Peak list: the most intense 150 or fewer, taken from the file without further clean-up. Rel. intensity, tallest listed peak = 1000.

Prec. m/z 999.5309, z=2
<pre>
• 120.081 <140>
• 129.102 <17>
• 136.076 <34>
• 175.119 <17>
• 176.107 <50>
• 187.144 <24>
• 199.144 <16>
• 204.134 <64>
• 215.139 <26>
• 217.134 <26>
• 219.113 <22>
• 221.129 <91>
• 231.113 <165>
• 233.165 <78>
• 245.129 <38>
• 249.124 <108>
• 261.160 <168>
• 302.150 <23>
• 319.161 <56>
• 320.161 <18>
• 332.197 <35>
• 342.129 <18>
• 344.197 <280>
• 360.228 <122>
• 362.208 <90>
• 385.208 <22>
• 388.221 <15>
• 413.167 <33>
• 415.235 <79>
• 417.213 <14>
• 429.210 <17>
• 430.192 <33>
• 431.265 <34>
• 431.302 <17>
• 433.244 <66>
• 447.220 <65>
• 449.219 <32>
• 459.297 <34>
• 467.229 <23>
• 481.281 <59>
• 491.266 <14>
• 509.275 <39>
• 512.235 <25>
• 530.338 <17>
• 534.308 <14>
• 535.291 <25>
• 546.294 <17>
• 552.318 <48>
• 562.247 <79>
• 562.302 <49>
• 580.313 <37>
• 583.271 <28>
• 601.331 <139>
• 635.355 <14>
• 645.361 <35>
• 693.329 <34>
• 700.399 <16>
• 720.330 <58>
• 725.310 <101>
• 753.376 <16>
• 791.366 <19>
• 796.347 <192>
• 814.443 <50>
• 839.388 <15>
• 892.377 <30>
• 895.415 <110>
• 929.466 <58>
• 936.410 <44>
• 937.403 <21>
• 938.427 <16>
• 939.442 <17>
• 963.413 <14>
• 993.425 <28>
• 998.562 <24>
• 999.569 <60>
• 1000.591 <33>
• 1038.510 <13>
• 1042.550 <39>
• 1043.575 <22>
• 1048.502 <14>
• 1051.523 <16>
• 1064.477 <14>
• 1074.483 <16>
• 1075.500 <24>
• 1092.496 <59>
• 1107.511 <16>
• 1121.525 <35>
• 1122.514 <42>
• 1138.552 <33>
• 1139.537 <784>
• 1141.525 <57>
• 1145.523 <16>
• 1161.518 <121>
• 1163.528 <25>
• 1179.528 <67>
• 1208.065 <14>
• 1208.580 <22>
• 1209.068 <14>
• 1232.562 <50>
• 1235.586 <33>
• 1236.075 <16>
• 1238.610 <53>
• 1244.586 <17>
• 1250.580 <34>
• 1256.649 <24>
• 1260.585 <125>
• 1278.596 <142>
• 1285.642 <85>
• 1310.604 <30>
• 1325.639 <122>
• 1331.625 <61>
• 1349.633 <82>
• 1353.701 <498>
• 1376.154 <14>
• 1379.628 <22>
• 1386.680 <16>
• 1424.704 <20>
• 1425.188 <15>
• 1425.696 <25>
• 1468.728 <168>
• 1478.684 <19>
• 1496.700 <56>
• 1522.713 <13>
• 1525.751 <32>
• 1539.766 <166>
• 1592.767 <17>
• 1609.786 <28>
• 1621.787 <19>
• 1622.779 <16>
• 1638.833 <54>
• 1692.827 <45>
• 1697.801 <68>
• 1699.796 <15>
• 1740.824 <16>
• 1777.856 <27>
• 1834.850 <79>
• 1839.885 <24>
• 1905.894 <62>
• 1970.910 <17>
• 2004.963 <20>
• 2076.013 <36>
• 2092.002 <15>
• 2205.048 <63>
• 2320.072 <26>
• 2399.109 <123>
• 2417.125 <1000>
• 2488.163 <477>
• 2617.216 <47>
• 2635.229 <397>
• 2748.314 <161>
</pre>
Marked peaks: imm F (120.081) | y1 (175.119) | a2 (233.165) | b2 (261.160) | b3 (360.228) | internal VVAD (385.208) | a4 (431.302) | b4 (459.297) | b5 (530.338) | y5 (601.331) | b6 (645.361) | y6 (700.399) | y7 (814.443) | y8 (929.466) | y9 (1042.550) | y11 (1256.649) | y12 (1353.701) | y13 (1468.728) | y14 (1539.766) | y15 (1638.833)
Assignment: FLVVADPDVLDNVPSEIR
ID confidence: 99%
Calculated mass: 1997.0470 Da
Mass error: +0.1 ppm
Backbone bonds with an ion: 12 of 17

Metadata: For digestion, trypsin was used. Mass spectrometer used: Orbitrap Exploris 480.